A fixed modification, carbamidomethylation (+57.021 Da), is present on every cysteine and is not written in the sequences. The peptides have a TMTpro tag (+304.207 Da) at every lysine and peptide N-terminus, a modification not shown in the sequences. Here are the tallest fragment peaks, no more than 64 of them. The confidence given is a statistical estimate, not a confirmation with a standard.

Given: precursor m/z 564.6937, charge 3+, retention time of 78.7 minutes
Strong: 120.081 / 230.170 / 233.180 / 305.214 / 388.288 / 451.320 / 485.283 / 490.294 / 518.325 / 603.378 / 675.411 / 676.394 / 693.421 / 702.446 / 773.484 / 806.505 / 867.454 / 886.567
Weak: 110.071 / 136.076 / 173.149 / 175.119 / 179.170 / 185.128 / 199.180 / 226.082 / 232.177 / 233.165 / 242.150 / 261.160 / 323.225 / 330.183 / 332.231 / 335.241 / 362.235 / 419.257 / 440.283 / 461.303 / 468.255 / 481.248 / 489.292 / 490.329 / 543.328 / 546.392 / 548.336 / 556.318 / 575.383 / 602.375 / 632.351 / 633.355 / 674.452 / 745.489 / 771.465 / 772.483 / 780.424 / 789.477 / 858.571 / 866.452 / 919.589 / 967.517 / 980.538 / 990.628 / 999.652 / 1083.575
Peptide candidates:
1. GQIVALLQNK [almost certain, 99%]
Modified residues: only the fixed ones
Precursor mass error: +0.1 ppm
Bonds covered: 8 of 9
Assignments: 185.128 = AL internal, 242.150 = QI internal, 305.214 = tag ion, 362.235 = b1+, 451.320 = y1+, 490.294 = b2+, 548.336 = y2-NH3+, 575.383 = a3+, 603.378 = b3+, 674.452 = a4+, 675.411 = y3-H2O+, 676.394 = y3-NH3+, 693.421 = y3+, 702.446 = b4+, 745.489 = a5+, 773.484 = b5+, 789.477 = y4-NH3+, 806.505 = y4+, 858.571 = a6+, 886.567 = b6+, 919.589 = y5+, 990.628 = y6+, 999.652 = b7+

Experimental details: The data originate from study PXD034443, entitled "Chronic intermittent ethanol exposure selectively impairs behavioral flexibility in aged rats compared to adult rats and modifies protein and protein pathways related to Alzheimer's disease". The biological material was derived from Rattus norvegicus. The sample: material: hippocampus; time: young adult (8 weeks old at start); tmt mix: ethanol gavage and water gavage rats; fraction: 21. The digesting enzyme was trypsin. These spectra were measured on Q Exactive HF.